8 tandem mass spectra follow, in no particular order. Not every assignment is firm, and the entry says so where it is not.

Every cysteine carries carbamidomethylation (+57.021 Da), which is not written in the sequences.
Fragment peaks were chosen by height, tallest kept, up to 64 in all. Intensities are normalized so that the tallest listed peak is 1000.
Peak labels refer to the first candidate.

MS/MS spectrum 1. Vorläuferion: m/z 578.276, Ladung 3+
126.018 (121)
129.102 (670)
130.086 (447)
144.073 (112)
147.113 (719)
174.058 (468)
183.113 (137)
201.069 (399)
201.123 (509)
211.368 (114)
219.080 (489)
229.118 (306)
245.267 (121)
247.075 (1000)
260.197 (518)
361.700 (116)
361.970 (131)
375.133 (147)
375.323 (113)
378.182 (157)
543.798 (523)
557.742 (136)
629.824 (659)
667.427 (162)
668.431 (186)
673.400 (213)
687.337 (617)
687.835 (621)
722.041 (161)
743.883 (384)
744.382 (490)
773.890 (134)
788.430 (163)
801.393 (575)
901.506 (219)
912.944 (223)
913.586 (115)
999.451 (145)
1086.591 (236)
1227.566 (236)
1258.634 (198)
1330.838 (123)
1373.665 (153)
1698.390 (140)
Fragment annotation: y1+ +K = 147.113, y12+ = 1258.634, y12++ = 629.824, y13+ +D = 1373.665, y13++ = 687.337, y14++ +I = 743.883, y15++ +D = 801.393, b2+ +MD = 247.075, y1-H2O+ = 129.102, y1-NH3+ = 130.086, a2+ = 219.080, y13++ 13C = 687.835, y14++ 13C = 744.382
Peptide: MDIDEK(gg)VSGPGGASQK [0.50] or SCVQNENNPTLSEIK [0.15]

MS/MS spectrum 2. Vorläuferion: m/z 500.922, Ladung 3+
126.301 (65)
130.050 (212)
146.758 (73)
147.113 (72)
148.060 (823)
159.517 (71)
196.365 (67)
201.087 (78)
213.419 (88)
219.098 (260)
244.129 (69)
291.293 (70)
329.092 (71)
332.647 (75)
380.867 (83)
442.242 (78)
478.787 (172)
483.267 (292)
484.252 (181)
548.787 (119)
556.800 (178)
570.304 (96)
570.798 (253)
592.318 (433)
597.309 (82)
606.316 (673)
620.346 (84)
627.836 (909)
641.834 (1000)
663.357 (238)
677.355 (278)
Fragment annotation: y1+ +E = 148.060, y2+ +A = 219.098, b10++ = 570.798, b11++ +A = 606.316, b12++ +A = 641.834, b13++ +A = 677.355, y1-H2O+ = 130.050, y2-H2O+ = 201.087, b11-H2O++ = 597.309, int(TAA) = 244.129
Peptide: ERQAARQAQTAAAE [0.90]
Modified residues: none | Taxon: Trichoplusia ni

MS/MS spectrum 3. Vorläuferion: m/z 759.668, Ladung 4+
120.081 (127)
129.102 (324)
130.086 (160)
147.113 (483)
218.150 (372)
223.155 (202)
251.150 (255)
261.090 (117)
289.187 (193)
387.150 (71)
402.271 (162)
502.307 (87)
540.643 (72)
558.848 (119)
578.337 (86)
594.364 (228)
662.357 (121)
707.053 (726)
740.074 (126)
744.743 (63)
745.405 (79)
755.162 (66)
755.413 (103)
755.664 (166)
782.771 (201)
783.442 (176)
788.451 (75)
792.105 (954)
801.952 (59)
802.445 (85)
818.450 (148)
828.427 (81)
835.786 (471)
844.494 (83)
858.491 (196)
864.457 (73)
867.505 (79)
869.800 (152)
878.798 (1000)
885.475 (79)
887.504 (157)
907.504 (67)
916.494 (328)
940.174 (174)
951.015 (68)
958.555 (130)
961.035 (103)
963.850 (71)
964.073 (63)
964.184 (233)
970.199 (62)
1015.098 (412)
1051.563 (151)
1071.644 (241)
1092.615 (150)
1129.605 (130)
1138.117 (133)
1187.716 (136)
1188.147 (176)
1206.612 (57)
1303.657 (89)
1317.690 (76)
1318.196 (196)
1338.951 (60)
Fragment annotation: y1+ +K = 147.113, y2+ +A = 218.150, y3+ +A = 289.187, y4+ +L = 402.271, y6+ +ME = 662.357, y8+ +GV = 818.450, y12+ = 1206.612, y13+ +P = 1303.657, b13+++ = 540.643, b14+++ +L = 578.337, b18+++ = 707.053, b19+++ +V = 740.074, b20++ +G = 1138.117, b21+++ +V = 792.105, b22+++ +M = 835.786, b23++ +E = 1317.690, b23+++ = 878.798, b24+++ +L = 916.494, b25+++ +A = 940.174, b26+++ +A = 963.850, y1-H2O+ = 129.102, y1-NH3+ = 130.086, b12-NH3++ = 745.405, b13-NH3++ = 801.952, b14-NH3++ = 858.491, b18-NH3++ = 1051.563, b20-NH3++ = 1129.605, precursor-H2O++++ = 755.162, precursor-NH3++++ = 755.413, int(ME) = 261.090, int(PSSD) = 387.150, imm F = 120.081, precursor-NH3++++ 13C = 755.664, b26+++ 13C = 964.184, b23++ 13C = 1318.196
Peptide: TRITRFANYLRNLLPSSDVGVMELAAK [0.90]
Modified residues: none | Taxon: Trichoplusia ni

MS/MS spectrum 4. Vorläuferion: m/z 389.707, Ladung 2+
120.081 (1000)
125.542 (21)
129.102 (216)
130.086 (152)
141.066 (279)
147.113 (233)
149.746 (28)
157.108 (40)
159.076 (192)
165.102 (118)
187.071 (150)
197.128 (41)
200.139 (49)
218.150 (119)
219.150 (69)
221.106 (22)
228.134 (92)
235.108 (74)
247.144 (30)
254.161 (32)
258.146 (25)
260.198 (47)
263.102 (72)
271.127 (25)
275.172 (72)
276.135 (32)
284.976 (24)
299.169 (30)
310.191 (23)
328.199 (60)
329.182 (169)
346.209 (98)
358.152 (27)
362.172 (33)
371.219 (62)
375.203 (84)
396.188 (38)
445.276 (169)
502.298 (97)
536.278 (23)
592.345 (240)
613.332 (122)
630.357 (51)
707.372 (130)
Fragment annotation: y1+ +K = 147.113, y2+ +A = 218.150, y3+ +Q = 346.209, y4+ +V = 445.276, y5+ +F = 592.345, y6+ +D = 707.372, b2+ +AD = 187.071, y1-H2O+ = 129.102, y1-NH3+ = 130.086, y2-H2O+ = 200.139, y3-H2O+ = 328.199, y3-NH3+ = 329.182, a2+ = 159.076, int(FV-CO) = 219.150, int(VQ) = 228.134, int(DF-CO) = 235.108, int(FV) = 247.144, int(DF) = 263.102, int(VQA) = 299.169, int(DFV) = 362.172, int(FVQ) = 375.203, imm F = 120.081
Peptide: ADFVQAK [0.98]
Modified residues: none | Taxon: Trichoplusia ni

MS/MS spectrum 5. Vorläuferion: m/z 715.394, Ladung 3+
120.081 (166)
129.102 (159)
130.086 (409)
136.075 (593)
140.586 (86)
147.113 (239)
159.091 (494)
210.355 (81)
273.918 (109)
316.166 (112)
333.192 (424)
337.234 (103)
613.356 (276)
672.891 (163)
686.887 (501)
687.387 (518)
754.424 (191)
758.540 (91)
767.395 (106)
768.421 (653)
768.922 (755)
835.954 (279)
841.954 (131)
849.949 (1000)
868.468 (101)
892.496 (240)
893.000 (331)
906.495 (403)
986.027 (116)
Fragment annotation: y1+ +K = 147.113, y2+ +W = 333.192, b11++ = 613.356, b12++ +F = 686.887, b13++ +Y = 768.421, b14++ +Y = 849.949, b15++ +I = 906.495, y1-H2O+ = 129.102, y1-NH3+ = 130.086, y2-NH3+ = 316.166, b2-NH3++ = 120.081, b8-NH3+ = 868.468, imm Y = 136.075, imm W = 159.091, b12++ 13C = 687.387, b13++ 13C = 768.922
Peptide: VRTRSVGELVQFYYIWK [0.90]
Modified residues: none | Taxon: Trichoplusia ni

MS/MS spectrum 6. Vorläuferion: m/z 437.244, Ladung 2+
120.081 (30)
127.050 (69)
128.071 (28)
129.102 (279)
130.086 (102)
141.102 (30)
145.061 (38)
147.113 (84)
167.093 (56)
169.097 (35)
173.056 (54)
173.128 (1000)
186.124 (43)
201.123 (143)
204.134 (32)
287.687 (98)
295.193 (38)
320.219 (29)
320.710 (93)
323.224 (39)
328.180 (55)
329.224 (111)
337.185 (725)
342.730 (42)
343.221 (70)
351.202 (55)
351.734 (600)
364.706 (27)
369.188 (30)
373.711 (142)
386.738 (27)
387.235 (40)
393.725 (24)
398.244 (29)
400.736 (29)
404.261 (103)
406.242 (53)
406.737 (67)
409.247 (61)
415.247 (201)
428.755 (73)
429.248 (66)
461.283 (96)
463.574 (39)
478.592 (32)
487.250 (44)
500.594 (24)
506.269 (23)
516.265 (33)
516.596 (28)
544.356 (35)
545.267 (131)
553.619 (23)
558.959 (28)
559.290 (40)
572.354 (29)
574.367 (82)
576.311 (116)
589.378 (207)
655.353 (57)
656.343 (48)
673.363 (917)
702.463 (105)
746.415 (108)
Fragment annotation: y1+ +K = 147.113, y2+ +G = 204.134, y4+ +RT = 461.283, y5+ +D = 576.311, y6+ +P = 673.363, y6++ = 337.185, y7++ +L = 393.725, b2+ +SL = 201.123, y1-H2O+ = 129.102, y1-NH3+ = 130.086, y2-H2O+ = 186.124, y6-H2O+ = 655.353, y6-NH3+ = 656.343, y6-H2O++ = 328.180, a2+ = 173.128, int(PDR) = 369.188
Peptide: SLPDRTGK [0.95]
Modified residues: none

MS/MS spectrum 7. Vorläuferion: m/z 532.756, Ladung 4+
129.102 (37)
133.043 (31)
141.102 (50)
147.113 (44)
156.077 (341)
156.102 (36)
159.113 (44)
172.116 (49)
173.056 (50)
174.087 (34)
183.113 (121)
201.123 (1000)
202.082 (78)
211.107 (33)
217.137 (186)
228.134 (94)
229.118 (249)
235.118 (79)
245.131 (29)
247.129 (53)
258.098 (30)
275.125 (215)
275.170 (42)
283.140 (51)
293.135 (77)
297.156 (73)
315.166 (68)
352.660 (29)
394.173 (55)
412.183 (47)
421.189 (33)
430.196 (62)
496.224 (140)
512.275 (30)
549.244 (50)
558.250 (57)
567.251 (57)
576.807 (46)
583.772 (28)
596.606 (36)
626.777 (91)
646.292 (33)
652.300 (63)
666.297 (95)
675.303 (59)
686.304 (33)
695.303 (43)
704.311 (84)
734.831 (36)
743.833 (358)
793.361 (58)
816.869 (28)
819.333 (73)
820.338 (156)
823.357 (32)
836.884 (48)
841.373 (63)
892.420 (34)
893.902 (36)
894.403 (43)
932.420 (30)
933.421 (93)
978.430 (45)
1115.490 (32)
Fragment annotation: none
Peptide: no peptide assigned

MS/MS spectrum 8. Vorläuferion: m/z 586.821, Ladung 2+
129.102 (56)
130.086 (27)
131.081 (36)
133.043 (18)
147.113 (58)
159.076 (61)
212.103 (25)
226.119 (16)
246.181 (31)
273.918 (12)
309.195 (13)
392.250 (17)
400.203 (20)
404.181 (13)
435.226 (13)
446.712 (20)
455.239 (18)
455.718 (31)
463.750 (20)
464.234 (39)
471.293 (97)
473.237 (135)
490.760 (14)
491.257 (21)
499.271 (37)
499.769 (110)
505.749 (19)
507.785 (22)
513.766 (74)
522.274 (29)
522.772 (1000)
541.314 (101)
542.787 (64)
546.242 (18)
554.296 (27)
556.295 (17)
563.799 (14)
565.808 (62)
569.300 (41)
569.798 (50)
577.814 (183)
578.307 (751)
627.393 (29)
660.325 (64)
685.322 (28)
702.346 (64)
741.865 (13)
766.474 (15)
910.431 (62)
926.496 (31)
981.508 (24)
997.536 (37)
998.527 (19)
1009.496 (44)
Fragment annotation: y1+ +K = 147.113, y2+ +V = 246.181, y4+ +PQ = 471.293, y5+ +R = 627.393, y6++ +R = 392.250, y8++ +AC = 507.785, b2+ +AS = 159.076, b5+ +ACR = 546.242, b6+ +R = 702.346, b7++ +P = 400.203, b8++ +Q = 464.234, b9++ +V = 513.766, y1-H2O+ = 129.102, y1-NH3+ = 130.086, y6-NH3+ = 766.474, y7-NH3+ = 926.496, y7-NH3++ = 463.750, y8-NH3+ = 997.536, y8-NH3++ = 499.271, y9-NH3++ = 542.787, b3-H2O+ = 212.103, b6-NH3+ = 685.322, b8-NH3+ = 910.431, b8-NH3++ = 455.718, b9-NH3+ = 1009.496, a2+ = 131.081, precursor-H2O++ = 577.814, precursor-NH3++ = 578.307, int(PQ) = 226.119, int(CRR) = 473.237, imm C(cam) = 133.043
Peptide: ASACRRPQVK [0.95]
Modified residues: only the fixed ones | Taxon: Trichoplusia ni

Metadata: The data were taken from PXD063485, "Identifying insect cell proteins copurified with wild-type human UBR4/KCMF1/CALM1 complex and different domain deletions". The material is from Trichoplusia ni. Sample conditions: strain: High Five cells; material: purified recombinant human UBR4/KCMF1/CALM1 complex with copurified insect proteins; extract: HisTrap affinity and size-exclusion purification. The peptides result from digestion with trypsin. Peptides were fragmented with HCD and the spectra were recorded on Orbitrap Exploris 480.